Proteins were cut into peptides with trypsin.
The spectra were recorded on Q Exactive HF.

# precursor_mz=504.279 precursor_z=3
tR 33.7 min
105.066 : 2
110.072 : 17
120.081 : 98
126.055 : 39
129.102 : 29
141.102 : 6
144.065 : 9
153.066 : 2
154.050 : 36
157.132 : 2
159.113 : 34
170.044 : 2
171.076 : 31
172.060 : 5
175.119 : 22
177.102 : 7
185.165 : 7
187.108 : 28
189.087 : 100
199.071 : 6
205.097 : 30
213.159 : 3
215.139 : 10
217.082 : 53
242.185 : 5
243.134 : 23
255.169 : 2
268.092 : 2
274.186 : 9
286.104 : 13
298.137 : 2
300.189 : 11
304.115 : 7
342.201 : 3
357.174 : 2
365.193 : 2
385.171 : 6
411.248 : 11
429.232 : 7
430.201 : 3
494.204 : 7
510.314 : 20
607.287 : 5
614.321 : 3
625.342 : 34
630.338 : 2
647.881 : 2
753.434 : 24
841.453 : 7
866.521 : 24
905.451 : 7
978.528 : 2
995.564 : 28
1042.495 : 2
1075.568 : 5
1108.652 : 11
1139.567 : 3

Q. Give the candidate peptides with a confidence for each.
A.
1. SESVIELKDVHVR [99%]

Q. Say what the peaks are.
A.
m/z 175.119: y1
m/z 274.186: y2
m/z 411.248: y3
m/z 510.314: y4
m/z 625.342: y5
m/z 753.434: y6
m/z 866.521: y7
m/z 995.564: y8
m/z 1108.652: y9
m/z 647.881: y11++
m/z 217.082: b2
m/z 304.115: b3
m/z 978.528: y8-NH3
m/z 199.071: b2-H2O
m/z 286.104: b3-H2O
m/z 385.171: b4-H2O
m/z 189.087: a2
m/z 159.113: int(SV-CO)
m/z 185.165: int(VI-CO)
m/z 187.108: int(SV)
m/z 213.159: int(VI)
m/z 215.139: int(IE-CO)
m/z 242.185: int(LK)
m/z 243.134: int(IE)
m/z 300.189: int(SVI)
m/z 342.201: int(VIE)
m/z 429.232: int(ESVI)
m/z 110.072: Imm-H
Probably co-isolated: FGAPPHGGIALGM[Oxidation]DR (3+), giving b2 205.097, y4 494.204, y5 607.287, y9 905.451, b12 1075.568, y11 1139.567